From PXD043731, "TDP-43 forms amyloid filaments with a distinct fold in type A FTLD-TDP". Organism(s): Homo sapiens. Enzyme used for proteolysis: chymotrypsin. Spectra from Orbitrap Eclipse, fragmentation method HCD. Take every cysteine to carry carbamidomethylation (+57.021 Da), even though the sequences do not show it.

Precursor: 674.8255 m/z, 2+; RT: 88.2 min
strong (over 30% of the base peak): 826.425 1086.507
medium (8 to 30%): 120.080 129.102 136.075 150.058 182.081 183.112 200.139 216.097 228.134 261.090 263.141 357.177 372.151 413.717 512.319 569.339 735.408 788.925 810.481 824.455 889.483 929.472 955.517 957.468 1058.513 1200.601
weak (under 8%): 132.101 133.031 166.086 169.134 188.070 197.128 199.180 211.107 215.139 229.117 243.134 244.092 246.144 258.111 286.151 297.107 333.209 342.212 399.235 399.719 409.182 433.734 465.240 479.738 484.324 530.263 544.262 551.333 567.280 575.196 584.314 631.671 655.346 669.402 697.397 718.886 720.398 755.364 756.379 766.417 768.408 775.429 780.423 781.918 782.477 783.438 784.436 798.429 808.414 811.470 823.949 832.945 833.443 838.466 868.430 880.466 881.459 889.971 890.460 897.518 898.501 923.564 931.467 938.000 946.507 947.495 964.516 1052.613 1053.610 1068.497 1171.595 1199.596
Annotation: 150.06 y1 +M; 263.14 y2 +I; 286.15 b2 +ER; 399.24 b3 +L; 512.32 b4 +L; 569.34 b5 +G; 826.43 b7 +PC; 413.72 b7(2+); 957.47 b8 +M; 1086.51 b9 +E; 1199.60 b10 +I; 551.33 b5-H2O; 808.41 b7-H2O; 1068.50 b9-H2O; 484.32 a4; 798.43 a7; 929.47 a8; 1058.51 a9; 1171.60 a10; 1200.60 b10 iso1
Top hit: ERLLGPCMEIM
How sure: firm, 99%
Formula: C56H97N15O17S3
Matched intensity: 41%
Bonds covered: 8 of 10
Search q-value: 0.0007
Protein's organism: Homo sapiens
Precursor neutral mass: 1347.636 Da
Residues whose order the peaks leave open: E1-R2, P6-C7